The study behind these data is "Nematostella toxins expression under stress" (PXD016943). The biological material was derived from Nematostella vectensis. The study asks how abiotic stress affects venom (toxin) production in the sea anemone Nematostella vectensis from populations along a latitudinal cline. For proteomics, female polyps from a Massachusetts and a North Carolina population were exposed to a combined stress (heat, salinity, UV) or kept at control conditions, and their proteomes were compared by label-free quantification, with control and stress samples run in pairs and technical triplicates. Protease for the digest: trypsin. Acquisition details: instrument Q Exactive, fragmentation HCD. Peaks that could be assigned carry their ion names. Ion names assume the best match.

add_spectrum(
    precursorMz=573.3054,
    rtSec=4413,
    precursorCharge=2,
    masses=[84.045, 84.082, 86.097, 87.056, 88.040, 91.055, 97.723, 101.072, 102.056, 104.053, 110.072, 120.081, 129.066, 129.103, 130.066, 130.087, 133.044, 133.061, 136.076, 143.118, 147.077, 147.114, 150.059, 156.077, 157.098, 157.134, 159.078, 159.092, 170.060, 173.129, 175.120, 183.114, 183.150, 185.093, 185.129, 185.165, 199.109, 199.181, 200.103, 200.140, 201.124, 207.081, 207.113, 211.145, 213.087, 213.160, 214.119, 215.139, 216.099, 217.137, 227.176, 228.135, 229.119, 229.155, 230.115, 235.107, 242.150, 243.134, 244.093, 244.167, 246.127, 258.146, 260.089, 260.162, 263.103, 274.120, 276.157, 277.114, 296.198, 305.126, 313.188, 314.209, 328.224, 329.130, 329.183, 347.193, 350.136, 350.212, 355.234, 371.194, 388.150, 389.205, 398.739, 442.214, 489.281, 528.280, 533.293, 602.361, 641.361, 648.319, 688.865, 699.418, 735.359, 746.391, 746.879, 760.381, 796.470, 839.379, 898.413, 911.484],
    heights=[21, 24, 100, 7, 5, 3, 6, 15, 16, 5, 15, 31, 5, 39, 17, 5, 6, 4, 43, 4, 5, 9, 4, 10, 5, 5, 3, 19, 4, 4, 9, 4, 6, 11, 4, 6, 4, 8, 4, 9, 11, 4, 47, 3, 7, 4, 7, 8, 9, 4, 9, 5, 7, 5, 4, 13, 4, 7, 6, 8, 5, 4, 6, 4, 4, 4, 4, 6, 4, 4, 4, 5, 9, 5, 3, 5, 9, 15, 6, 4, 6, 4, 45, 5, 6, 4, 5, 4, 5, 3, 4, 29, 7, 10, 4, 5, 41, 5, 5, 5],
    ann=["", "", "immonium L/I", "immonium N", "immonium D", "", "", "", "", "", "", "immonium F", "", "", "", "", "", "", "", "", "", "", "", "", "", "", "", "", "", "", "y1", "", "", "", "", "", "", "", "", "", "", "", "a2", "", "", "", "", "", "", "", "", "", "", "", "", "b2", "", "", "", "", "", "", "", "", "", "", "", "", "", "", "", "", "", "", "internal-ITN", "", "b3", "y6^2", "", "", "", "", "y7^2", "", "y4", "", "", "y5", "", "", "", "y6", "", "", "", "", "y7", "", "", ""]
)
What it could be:
1. SFDPPITNVR, 99%
Modified residues: none
Explained intensity: 37%
Bond coverage: 6 of 9
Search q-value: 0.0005
Neutral mass: 1144.596 Da
Specificity: one end was not made by the enzyme